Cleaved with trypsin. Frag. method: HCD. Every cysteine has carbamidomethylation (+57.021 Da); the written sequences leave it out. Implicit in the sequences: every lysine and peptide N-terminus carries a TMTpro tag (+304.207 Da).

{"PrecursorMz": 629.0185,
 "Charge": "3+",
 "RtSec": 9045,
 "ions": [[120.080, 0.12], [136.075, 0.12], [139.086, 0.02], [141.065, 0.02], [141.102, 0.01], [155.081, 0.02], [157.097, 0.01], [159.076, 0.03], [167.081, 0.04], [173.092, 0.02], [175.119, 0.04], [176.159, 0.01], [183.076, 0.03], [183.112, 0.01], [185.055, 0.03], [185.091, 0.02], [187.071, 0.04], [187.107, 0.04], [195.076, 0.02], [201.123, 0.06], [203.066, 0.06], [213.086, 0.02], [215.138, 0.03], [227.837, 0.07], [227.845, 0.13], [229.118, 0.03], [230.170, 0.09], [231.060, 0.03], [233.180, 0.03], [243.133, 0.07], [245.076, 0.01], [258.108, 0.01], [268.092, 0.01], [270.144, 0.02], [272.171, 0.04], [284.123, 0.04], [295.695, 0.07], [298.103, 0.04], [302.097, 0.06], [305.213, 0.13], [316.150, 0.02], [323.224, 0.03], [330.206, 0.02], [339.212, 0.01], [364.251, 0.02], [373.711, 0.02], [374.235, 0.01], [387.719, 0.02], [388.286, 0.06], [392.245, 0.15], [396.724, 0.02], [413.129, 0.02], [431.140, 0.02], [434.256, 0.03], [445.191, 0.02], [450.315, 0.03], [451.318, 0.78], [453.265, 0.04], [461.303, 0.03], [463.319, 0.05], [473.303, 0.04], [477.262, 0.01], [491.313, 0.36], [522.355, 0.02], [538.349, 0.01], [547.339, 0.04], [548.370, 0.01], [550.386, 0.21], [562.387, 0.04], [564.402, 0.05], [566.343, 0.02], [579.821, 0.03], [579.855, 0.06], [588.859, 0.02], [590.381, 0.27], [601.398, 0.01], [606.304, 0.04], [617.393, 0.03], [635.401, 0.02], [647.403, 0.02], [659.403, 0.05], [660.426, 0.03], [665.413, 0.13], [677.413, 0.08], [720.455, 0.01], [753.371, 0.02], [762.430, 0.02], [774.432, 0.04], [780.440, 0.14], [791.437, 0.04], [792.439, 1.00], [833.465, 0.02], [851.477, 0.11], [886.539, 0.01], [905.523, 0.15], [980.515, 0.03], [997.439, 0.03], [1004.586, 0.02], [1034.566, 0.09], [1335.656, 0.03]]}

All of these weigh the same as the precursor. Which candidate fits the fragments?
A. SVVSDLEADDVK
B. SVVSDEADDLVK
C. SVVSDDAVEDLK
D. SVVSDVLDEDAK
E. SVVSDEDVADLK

Choice A (SVVSDLEADDVK).

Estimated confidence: near certain, 99%
Assignments:
451.318	y1 +K
550.386	y2 +V
665.413	y3 +D
780.440	y4 +D
851.477	y5 +A
980.515	y6 +E
392.245	b1 +S
491.313	b2 +V
590.381	b3 +V
677.413	b4 +S
792.439	b5 +D
905.523	b6 +L
1034.566	b7 +E
1335.656	b10 +ADD
647.403	y3-18
762.430	y4-18
833.465	y5-18
473.303	b2-18
659.403	b4-18
774.432	b5-18
364.251	a1
463.319	a2
562.387	a3
159.076	int. AD-28
185.055	int. SD-18
187.071	int. AD
187.107	int. VS
201.123	int. DL-28
203.066	int. SD
215.138	int. LE-28
229.118	int. DL
231.060	int. DD
243.133	int. LE
302.097	int. ADD
316.150	int. SDL
431.140	int. EADD
445.191	int. SDLE
305.213	cleaved tag